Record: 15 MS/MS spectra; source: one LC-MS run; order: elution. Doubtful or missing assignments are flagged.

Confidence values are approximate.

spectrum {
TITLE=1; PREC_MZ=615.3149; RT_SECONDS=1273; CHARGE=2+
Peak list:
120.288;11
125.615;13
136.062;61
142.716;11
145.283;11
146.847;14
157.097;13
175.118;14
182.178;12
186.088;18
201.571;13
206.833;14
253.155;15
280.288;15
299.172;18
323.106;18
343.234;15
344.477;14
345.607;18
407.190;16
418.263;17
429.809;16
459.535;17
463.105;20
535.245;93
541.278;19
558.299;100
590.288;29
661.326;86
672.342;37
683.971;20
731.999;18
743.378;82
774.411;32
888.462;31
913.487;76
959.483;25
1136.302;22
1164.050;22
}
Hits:
1. GASTGLANPTANR (high)
Neutral mass: 1228.615 Da; Residues whose order the peaks leave open: G1-T4, G5-L6, A7-N8, P9-N12
Identified fragments:
ion	m/z
y1 +R	175.118
y5	558.299
y7 +AN	743.378
y9 +GL	913.487
y5-NH3	541.278
LAN internal	299.172

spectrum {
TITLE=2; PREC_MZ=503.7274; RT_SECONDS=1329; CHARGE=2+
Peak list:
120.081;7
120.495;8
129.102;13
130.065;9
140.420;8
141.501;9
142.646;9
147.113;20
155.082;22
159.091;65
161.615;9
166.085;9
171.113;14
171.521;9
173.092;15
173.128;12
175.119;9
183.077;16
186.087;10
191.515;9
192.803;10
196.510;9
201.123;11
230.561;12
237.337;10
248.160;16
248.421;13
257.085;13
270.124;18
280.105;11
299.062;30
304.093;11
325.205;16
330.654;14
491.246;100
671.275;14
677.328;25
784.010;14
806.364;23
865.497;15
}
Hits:
1. EAEWGDATK (high)
Neutral mass: 1005.440 Da; Residues whose order the peaks leave open: E1-A2, G5-A7
Identified fragments:
ion	m/z
y1 +K	147.113
y2 +T	248.160
y5 +GDA	491.246
y6 +W	677.328
y7 +E	806.364
y1-H2O	129.102
y6-NH3++	330.654
b2-H2O	183.077
a2	173.092
immonium W	159.091

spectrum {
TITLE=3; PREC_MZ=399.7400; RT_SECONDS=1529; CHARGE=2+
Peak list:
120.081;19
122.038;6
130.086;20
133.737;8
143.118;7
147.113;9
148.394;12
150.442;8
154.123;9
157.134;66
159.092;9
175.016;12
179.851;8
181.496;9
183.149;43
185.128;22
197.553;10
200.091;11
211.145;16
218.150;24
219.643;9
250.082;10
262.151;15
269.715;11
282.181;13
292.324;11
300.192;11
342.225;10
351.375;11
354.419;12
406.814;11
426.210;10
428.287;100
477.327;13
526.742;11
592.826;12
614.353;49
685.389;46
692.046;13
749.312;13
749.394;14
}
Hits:
1. LAADPIAK (moderate)
Neutral mass: 797.465 Da
Identified fragments:
ion	m/z
y1 +K	147.113
y2 +A	218.150
y4 +PI	428.287
y6 +AD	614.353
y7 +A	685.389
b2 +LA	185.128
y1-NH3	130.086
a2	157.134
PI-CO internal	183.149
PI internal	211.145
PIA internal	282.181

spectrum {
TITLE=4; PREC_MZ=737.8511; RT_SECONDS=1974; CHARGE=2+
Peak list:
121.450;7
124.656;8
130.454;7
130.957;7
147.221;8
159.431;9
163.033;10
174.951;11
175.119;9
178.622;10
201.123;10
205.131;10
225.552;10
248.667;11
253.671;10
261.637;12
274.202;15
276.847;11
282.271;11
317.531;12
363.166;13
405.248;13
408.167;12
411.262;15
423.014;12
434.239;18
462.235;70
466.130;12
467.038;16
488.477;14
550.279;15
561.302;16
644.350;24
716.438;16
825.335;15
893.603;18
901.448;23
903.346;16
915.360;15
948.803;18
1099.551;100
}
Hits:
1. DLM(ox)PTQEGNANIR (moderate)
Neutral mass: 1473.688 Da
Identified fragments:
ion	m/z
y1 +R	175.119
y6	644.350
y8 +QE	901.448
y10 +PT	1099.551
y10++	550.279
a2	201.123

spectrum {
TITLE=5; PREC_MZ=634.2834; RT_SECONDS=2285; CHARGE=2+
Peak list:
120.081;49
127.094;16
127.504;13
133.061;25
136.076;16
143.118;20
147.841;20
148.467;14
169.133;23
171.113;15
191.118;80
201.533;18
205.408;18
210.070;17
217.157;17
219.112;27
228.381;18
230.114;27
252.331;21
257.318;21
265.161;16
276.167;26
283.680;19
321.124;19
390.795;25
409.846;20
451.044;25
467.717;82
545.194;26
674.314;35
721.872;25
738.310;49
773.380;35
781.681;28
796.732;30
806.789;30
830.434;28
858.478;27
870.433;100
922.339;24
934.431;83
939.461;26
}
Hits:
1. AFDPVAM(ox)DETR (low)
Neutral mass: 1266.552 Da
Identified fragments:
ion	m/z
y2 +TR	276.167
y6	738.310
y8 +PV	934.431
y8++	467.717
b2 +AF	219.112
y6-CH4SO	674.314
y7-CH4SO	773.380
y8-CH4SO	870.433
a2	191.118
immonium F	120.081

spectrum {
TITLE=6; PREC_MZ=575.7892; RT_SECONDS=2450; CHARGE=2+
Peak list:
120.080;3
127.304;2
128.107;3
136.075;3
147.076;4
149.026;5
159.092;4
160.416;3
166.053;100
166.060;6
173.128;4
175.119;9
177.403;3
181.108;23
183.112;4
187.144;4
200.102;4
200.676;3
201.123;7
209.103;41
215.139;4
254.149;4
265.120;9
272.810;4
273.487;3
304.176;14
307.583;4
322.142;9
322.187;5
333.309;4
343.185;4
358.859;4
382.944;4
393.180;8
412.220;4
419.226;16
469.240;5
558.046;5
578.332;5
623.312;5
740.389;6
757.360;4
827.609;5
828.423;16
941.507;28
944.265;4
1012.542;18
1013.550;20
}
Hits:
1. VTAQSVTAAGVM(ox) (moderate)
Neutral mass: 1149.564 Da
Identified fragments:
ion	m/z
y1 +M(ox)	166.053
y2 +V	265.120
y3 +G	322.142
y4 +A	393.180
b2 +VT	201.123
b2-H2O	183.112
b3-H2O	254.149
b5-H2O	469.240
b8-H2O	740.389
a2	173.128
AAG internal	200.102

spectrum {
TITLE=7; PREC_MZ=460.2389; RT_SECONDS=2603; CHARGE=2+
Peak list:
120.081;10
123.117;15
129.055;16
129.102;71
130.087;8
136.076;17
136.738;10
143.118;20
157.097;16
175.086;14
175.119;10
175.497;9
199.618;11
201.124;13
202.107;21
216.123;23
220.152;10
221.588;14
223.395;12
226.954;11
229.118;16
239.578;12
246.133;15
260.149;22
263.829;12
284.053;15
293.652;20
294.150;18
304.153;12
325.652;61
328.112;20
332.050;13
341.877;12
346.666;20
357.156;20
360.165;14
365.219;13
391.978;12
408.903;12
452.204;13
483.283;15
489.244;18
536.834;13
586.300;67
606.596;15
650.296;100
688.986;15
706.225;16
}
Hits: unassigned
Neutral mass: 918.463 Da

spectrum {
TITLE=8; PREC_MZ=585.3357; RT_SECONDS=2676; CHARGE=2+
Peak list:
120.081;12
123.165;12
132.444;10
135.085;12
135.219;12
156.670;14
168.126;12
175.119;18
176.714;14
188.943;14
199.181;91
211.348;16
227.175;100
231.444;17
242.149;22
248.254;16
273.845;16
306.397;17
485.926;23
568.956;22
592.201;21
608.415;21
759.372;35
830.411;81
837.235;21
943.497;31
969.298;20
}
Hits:
1. ILIAGGGNIGER (high)
Neutral mass: 1168.657 Da; Residues whose order the peaks leave open: G5-E11
Identified fragments:
ion	m/z
y1 +R	175.119
y8	759.372
y9 +A	830.411
y10 +I	943.497
b2 +IL	227.175
a2	199.181
IAG internal	242.149

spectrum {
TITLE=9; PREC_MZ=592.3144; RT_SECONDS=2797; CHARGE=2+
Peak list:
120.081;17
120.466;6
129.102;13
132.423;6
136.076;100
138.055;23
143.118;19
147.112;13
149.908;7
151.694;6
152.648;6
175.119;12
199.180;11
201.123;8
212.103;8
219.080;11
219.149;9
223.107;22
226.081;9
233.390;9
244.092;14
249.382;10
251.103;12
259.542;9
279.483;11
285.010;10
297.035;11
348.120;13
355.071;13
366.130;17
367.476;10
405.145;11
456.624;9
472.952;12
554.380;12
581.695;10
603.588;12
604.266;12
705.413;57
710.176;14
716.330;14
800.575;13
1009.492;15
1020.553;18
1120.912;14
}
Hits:
1. YSDIASSSLIK (moderate)
Neutral mass: 1182.614 Da
Identified fragments:
ion	m/z
y1 +K	147.112
y7	705.413
y10 +SDI	1020.553
b2 +YS	251.103
b3 +D	366.130
y1-H2O	129.102
b3-H2O	348.120
a2	223.107
immonium Y	136.076

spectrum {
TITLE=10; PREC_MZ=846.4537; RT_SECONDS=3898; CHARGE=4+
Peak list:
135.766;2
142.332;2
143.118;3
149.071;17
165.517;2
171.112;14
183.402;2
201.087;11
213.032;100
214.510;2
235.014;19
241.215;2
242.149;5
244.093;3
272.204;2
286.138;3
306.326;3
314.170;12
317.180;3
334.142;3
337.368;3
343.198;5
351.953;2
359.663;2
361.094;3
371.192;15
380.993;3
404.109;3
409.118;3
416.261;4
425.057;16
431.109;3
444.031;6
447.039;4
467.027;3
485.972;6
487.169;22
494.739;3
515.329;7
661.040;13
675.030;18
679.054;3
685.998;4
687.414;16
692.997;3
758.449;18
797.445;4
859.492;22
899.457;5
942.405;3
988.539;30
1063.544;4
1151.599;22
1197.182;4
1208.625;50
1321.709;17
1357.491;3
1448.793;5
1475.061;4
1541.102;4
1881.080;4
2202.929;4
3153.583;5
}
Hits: unassigned
Neutral mass: 3381.786 Da

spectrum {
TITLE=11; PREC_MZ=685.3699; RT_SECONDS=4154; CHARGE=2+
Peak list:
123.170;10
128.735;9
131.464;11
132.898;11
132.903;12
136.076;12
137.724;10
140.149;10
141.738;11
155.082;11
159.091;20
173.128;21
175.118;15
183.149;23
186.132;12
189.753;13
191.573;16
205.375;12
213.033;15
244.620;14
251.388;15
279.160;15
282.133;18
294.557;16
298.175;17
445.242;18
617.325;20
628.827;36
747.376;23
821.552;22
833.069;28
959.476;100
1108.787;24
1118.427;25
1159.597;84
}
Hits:
1. LPSLGADVEEIAR (high)
Neutral mass: 1368.725 Da; Residues whose order the peaks leave open: G5-V8, E9-A12
Identified fragments:
ion	m/z
y1 +R	175.118
y5	617.325
y9	959.476
y11 +SL	1159.597
y12++ +P	628.827
b3 +LPS	298.175
a2	183.149

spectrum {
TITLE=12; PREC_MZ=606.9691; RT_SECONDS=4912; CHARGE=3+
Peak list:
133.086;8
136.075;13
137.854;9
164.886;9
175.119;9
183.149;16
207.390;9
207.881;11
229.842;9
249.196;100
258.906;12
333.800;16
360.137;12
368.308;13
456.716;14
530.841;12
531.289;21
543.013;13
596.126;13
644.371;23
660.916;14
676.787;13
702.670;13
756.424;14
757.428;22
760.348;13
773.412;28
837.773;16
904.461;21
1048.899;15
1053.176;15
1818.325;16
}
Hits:
1. MPLVMQNTMELVQER (high)
Neutral mass: 1817.885 Da; Residues whose order the peaks leave open: M1-T8, V12-E14
Identified fragments:
ion	m/z
y1 +R	175.119
y4 +VQE	531.289
y5 +L	644.371
y6 +E	773.412
y7 +M	904.461

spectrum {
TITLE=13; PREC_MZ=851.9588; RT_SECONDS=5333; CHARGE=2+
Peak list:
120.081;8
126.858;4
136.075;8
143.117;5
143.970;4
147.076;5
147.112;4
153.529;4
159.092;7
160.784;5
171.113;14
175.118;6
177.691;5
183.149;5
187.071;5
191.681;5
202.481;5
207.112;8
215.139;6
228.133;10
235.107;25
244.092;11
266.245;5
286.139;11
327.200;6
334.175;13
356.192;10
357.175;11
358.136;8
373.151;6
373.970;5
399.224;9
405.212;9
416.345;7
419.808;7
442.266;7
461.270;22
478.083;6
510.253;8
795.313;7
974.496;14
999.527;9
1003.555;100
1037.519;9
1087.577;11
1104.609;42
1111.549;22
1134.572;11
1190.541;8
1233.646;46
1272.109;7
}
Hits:
1. LGLDAETPFNALSGGLK (high)
Neutral mass: 1701.903 Da; Residues whose order the peaks leave open: L1-G2, L3-D4, P8-L12, S13-L16
Identified fragments:
ion	m/z
y1 +K	147.112
y5	461.270
y10	1003.555
y11 +T	1104.609
y12 +E	1233.646
b2 +LG	171.113
b4 +LD	399.224
y11-NH3	1087.577
b11-H2O	1111.549
a2	143.117
DA internal	187.071
GGL internal	228.133
GLD internal	286.139
GLDA internal	357.175
immonium F	120.081

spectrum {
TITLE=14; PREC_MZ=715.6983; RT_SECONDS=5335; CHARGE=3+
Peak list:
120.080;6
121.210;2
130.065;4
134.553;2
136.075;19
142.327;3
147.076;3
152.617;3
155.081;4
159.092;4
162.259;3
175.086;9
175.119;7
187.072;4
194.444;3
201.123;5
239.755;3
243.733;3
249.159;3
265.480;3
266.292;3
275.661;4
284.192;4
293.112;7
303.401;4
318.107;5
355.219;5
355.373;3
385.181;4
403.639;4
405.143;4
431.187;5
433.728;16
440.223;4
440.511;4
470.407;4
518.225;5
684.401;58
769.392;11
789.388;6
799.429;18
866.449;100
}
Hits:
1. LNNNYGLYEVVPGFYQVR (low)
Neutral mass: 2144.073 Da
Identified fragments:
ion	m/z
y1 +R	175.119
y6	769.392
y7 +P	866.449
y7++	433.728
b7	789.388
PG internal	155.081
YE internal	293.112
immonium F	120.080
immonium Y	136.075

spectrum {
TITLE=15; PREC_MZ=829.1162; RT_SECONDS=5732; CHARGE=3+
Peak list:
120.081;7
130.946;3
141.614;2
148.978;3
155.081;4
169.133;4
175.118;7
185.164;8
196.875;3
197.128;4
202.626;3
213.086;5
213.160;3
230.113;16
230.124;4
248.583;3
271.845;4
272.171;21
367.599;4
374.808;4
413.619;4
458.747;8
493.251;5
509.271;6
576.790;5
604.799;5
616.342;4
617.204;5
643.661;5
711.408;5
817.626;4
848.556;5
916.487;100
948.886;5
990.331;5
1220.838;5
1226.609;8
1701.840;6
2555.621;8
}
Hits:
1. VLPDFGSLTPVATGTLPGFTLEPR (low)
Neutral mass: 2484.327 Da
Identified fragments:
ion	m/z
y1 +R	175.118
y2 +P	272.171
y8	916.487
y8++	458.747
b2 +VL	213.160
a2	185.164
PG internal	155.081
PV-CO internal	169.133
PV internal	197.128
PD internal	213.086
ATG internal	230.113
immonium F	120.081

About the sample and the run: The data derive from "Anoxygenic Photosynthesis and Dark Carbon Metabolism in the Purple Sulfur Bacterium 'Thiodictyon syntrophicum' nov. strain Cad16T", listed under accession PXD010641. Organism: Candidatus Thiodictyon syntrophicum str. Cad16. Conditions of this sample: strain: Cad16T; genome: GCA_002813775.1; material: cells from in situ dialysis bag culture; medium: autotrophic Pfennig's medium II; setting: Lake Cadagno chemocline, in situ. Proteolysis: trypsin. Instrument: Q Exactive (fragmentation by HCD).